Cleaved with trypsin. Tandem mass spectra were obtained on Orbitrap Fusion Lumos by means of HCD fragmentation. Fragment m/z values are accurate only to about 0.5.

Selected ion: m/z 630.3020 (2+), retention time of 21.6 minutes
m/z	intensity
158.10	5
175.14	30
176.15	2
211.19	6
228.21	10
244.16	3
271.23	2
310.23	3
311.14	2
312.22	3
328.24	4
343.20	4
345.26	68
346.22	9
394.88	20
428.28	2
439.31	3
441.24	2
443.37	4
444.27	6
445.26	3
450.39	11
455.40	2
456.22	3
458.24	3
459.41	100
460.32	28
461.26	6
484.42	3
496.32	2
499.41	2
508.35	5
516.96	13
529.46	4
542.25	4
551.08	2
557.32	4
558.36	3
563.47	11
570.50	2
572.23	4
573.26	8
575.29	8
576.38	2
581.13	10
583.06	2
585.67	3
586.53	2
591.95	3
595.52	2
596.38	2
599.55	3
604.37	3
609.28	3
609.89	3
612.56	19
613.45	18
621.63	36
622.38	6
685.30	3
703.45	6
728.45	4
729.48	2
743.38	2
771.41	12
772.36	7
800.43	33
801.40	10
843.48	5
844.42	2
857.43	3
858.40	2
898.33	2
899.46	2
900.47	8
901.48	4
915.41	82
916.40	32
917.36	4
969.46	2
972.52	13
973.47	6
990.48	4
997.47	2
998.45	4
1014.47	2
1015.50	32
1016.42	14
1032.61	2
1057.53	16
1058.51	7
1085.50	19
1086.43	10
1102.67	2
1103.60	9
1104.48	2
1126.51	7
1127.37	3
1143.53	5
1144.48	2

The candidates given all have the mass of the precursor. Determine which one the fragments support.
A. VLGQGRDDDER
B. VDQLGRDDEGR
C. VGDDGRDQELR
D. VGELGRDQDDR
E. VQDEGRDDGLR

E - VQDEGRDDGLR.

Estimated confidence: very strong
Assigned peaks: 175.14 y1+, 345.26 y3+, 460.32 y4+, 575.29 y5+, 394.88 y7++, 459.41 y8++, 1032.61 y9+, 516.96 y9++, 581.13 y10++, 228.21 b2+, 343.20 b3+, 685.30 b6+, 800.43 b7+, 915.41 b8+, 972.52 b9+, 1085.50 b10+, 158.10 y1-NH3+, 271.23 y2-NH3+, 328.24 y3-NH3+, 443.37 y4-NH3+, 557.32 y5-H2O+, 771.41 y7-NH3+, 900.47 y8-NH3+, 450.39 y8-H2O++, 1014.47 y9-H2O+, 1015.50 y9-NH3+, 1143.53 y10-NH3+, 211.19 b2-NH3+, 898.33 b8-NH3+, 444.27 a4+, 1057.53 a10+, 621.63 prec-H2O++, 461.26 y4+ iso1, 576.38 y5+ iso1, 801.40 b7+ iso1, 901.48 y8-NH3+ iso1, 916.40 b8+ iso1, 973.47 b9+ iso1, 1016.42 y9-NH3+ iso1, 1086.43 b10+ iso1, 1144.48 y10-NH3+ iso1